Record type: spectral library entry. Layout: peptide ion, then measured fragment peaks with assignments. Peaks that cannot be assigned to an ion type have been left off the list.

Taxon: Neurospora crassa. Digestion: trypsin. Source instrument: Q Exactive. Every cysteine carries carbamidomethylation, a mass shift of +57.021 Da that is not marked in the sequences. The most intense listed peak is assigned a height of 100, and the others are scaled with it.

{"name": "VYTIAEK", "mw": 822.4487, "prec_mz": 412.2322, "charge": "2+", "peaks": {"102.056": [4.9, "imm E"], "129.103": [29.2, "y1-H2O"], "130.087": [14.4, "y1-NH3"], "136.076": [100.0, "imm Y"], "147.113": [26.7, "y1"], "173.092": [2.3, "int AE-CO"], "185.129": [4.5, "int IA"], "187.145": [18.5, "int TI-CO"], "197.130": [1.9, "int TI-H2O"], "201.087": [5.3, "int AE"], "215.139": [15.5, "int TI"], "235.145": [45.7, "a2"], "247.109": [2.6, "int YT-H2O"], "258.146": [17.4, "y2-H2O"], "263.139": [4.7, "b2"], "265.119": [4.6, "int YT"], "276.157": [15.5, "y2"], "286.176": [9.1, "int TIA"], "347.194": [36.4, "y3"], "460.279": [7.9, "y4"], "561.328": [20.9, "y5"], "706.374": [4.6, "y6-H2O"], "724.391": [7.3, "y6"]}}
Certainty: 99%

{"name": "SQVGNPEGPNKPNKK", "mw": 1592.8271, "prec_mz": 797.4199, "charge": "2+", "peaks": {"129.103": [11.1, "y1-H2O"], "147.113": [4.8, "y1"], "199.072": [6.6, "b2-NH3"], "212.103": [8.8, "int NP"], "216.099": [100.0, "b2"], "227.103": [7.4, "int PE"], "243.146": [6.9, "int NK"], "271.141": [11.6, "int VGN"], "275.208": [5.9, "y2"], "284.125": [4.5, "int PEG"], "315.167": [14.8, "b3"], "340.198": [14.6, "int PNK"], "372.188": [5.4, "b4"], "397.221": [7.7, "int GPNK"], "469.206": [5.3, "b5-NH3"], "486.232": [6.0, "b5"], "486.303": [30.8, "y4"], "554.810": [16.4, "y10²⁺"], "614.400": [5.0, "y5"], "623.317": [19.9, "int PEGPNK"], "640.343": [6.1, "y12²⁺"], "689.878": [7.8, "y13²⁺"], "788.911": [5.6, "precursor-NH3²⁺"], "825.496": [9.6, "y7"], "882.517": [28.5, "y8"], "1011.564": [5.0, "y9"], "1091.586": [6.9, "y10-NH3"], "1108.613": [47.3, "y10"], "1262.649": [4.4, "y12-NH3"], "1279.683": [14.1, "y12"], "1378.743": [5.8, "y13"]}}
Certainty: 99%